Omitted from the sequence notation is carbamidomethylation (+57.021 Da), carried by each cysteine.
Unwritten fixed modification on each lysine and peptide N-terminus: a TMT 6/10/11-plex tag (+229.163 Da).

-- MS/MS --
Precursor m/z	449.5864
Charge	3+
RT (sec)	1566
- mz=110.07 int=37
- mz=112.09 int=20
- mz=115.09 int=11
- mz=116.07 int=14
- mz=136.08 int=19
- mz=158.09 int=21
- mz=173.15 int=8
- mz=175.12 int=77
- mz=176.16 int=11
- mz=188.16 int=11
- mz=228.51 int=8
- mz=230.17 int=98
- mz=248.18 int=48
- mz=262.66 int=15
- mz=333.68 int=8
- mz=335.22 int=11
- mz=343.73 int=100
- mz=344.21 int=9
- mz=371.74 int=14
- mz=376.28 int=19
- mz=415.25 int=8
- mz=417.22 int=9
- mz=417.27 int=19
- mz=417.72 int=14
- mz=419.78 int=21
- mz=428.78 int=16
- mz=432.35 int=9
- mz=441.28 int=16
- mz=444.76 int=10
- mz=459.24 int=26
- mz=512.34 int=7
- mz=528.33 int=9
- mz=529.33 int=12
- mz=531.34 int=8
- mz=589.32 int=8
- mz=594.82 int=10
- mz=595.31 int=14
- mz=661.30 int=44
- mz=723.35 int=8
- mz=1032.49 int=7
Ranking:
- NDSDGPKR (high, 95%)
PTMs: only the fixed ones
Elemental formula: C50[13C]8H97N15[15N]2O19
Precursor error: +1.3 ppm
Cleavages seen: 4 of 7
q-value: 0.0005
Source protein: Eukaryotic translation initiation factor 1A (TIF11, P38912)
Protein positions: 17-24
Organism: Saccharomyces cerevisiae
Precursor neutral mass: 1345.737 Da
Marked peaks: 112.09 Imm-R-NH3; 158.09 y_1-NH3; 175.12 y_1; 230.17 intact tag; 335.22 y_4-NH3^2+; 343.73 y_4^2+; 344.21 b_1; 444.76 y_6^2+; 459.24 b_2; 512.34 GPK internal; 661.30 b_4

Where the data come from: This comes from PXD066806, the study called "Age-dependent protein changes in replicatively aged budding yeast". The analysed material came from Saccharomyces cerevisiae. Experimental condition: strain: BY4743 (diploid); material: isolated nuclei. The proteins had been digested by trypsin. Acquisition was done on Q Exactive.